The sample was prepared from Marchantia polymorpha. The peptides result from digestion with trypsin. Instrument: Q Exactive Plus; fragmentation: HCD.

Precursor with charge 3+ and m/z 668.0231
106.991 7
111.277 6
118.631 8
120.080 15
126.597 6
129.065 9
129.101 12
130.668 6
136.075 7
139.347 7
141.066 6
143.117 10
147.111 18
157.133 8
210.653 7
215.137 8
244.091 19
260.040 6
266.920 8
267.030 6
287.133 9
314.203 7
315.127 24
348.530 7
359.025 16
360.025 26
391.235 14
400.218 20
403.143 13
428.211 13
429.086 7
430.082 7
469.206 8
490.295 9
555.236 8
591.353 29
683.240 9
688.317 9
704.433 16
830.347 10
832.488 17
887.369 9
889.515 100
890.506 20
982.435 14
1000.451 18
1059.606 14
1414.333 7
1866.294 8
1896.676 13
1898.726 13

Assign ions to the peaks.
147.111 y1
391.235 y3
591.353 y5
704.433 y6
832.488 y8
889.515 y9
1059.606 y11
129.065 b2
244.091 b3
315.127 b4
428.211 b5
830.347 b9
1000.451 b11
129.101 y1-H2O
982.435 b11-H2O
287.133 a4
400.218 a5
215.137 internal IT
314.203 internal LTV
403.143 internal TADD

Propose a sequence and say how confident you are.
AGDAITADDLGIGGALTVLMK
Confidence: confident
Runners-up: n/a

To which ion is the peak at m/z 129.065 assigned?
m/z 129.065 corresponds to b2, i.e. the first 2 residues (AG), charge 1+.

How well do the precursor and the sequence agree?
Compared with the calculated m/z (668.0224), the error amounts to +1.1 ppm.